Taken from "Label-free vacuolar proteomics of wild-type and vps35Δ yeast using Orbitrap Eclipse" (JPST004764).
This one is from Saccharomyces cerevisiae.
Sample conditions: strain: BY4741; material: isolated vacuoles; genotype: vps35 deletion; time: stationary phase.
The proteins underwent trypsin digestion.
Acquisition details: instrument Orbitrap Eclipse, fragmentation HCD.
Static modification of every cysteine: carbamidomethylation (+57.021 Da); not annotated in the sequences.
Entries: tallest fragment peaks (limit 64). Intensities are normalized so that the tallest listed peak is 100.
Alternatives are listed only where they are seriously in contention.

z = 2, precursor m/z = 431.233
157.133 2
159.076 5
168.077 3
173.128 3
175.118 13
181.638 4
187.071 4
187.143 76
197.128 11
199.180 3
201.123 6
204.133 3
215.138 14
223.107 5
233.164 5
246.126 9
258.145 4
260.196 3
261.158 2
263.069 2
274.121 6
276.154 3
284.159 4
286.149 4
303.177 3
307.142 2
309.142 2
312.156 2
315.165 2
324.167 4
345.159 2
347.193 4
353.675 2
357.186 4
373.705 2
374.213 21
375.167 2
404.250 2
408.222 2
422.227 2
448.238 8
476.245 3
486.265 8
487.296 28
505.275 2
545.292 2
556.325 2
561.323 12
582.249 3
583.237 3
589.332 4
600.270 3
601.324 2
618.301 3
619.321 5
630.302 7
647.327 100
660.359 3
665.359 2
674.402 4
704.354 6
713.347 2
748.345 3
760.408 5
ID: TLCLAQR
Match confidence: low, 50%
Other candidates: TLCIAQR (low, 50%)
Neutral mass: 860.451 Da
Assignments (top candidate): y1 175.118, a2 187.143, b2-H2O 197.128, b2 215.138, internal-LC-CO 246.126, internal-LC 274.121, y2-NH3 286.149, y2 303.177, y5^2 324.167, internal-CLA 345.159, y3-NH3 357.186, y3 374.213, b3 375.167, precursor-H2O^2 422.227, y4 487.296, y5-NH3 630.302, y5 647.327, y6 760.408